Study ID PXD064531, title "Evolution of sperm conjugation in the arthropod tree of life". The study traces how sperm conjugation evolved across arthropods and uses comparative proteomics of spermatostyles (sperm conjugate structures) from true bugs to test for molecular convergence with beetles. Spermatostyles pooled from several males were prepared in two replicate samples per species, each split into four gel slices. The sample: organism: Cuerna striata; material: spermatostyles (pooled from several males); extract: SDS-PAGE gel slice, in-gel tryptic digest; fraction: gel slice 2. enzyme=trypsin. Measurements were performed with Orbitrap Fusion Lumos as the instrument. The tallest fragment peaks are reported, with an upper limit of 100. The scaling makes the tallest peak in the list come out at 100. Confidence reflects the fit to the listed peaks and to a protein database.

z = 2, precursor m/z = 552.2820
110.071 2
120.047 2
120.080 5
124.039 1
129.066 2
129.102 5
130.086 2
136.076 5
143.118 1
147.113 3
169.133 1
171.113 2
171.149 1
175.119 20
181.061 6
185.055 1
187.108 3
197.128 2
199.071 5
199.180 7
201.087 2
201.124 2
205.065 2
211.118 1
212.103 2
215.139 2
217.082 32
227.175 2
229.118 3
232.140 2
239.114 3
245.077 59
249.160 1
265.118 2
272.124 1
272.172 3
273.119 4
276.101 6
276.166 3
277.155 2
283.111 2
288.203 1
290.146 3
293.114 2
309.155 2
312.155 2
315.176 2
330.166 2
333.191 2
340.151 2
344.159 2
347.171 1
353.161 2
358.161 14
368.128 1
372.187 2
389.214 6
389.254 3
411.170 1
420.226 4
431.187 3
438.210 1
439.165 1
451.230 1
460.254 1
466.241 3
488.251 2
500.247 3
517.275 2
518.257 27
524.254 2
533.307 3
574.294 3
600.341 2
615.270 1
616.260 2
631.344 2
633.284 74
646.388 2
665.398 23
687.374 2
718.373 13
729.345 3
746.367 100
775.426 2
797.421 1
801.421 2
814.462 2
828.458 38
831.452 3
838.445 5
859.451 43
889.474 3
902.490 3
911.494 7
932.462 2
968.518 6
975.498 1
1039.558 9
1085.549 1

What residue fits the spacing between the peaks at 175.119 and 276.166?
Measured gap 101.047 versus residue mass 101.048: a match to threonine (T).

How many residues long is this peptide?
Its length is 9 residues.

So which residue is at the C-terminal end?
Arginine, written R.

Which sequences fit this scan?
AGM[+15.9949]YLYLTR
ID confidence: 99%

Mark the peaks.
129.066,b2
136.076,Imm-Y
175.119,y1
212.103,b3-CH4SO
276.101,b3
276.166,y2
389.254,y3
411.170,a4
439.165,b4
488.251,y7(2+)
665.398,y5
828.458,y6
911.494,y7-CH4SO
968.518,y8-CH4SO
975.498,y7
Further peaks fit a co-eluting peptide: DEIIDEVDR (2+), giving b2 245.077, y2 290.146, b3 358.161, y3 389.214, y4 518.257, y5 633.284, y6 746.367, y7 859.451